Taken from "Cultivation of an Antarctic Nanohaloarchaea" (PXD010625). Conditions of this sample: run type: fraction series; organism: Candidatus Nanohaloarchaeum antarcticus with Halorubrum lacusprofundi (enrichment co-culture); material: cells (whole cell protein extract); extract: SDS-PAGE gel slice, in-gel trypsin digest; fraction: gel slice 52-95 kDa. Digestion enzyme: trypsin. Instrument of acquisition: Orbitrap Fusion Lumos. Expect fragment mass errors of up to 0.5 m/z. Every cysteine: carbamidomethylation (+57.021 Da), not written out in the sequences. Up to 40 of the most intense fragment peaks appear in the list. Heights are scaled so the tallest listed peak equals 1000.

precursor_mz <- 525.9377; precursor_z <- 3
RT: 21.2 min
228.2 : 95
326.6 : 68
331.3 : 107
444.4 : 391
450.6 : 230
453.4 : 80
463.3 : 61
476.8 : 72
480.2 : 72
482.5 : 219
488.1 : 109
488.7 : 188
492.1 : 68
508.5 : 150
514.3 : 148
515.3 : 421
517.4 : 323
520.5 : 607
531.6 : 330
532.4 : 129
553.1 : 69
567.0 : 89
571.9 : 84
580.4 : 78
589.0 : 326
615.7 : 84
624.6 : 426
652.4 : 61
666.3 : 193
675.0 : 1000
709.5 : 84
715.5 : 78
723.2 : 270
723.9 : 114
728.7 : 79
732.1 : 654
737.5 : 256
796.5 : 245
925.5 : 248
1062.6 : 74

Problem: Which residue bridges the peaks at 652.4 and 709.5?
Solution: The gap is 57.1, which matches glycine (G), residue mass 57.0.

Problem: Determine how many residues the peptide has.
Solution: Length: 15 residues.

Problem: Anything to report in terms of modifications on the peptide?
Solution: No, there is none to report.

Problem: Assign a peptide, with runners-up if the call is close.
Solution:
1) LNTANHESGHAIVGR: 0.99

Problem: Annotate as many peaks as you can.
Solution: 228.2 -> b2 | 331.3 -> y3 | 444.4 -> y4 | 450.6 -> y13(3+) | 463.3 -> y9(2+) | 514.3 -> b5 | 515.3 -> y5 | 531.6 -> b10(2+) or y10(2+) | 567.0 -> b11(2+) | 589.0 -> y11(2+) | 624.6 -> y12(2+) | 652.4 -> y6 | 675.0 -> y13(2+) | 709.5 -> y7 | 732.1 -> y14(2+) | 796.5 -> y8 | 925.5 -> y9 | 1062.6 -> y10

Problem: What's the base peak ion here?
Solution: At m/z 675.0 the ion is y13(2+), which denotes the last 13 residues (TANHESGHAIVGR), charge 2+.

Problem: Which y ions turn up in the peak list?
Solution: y3, y4, y5, y6, y7, y8, y9, y10, y11, y12, y13 and y14.

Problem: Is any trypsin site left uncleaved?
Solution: No missed sites.

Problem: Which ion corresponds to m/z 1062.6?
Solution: The ion observed at m/z 1062.6 is y10. It represents the last 10 residues (HESGHAIVGR), charge 1+.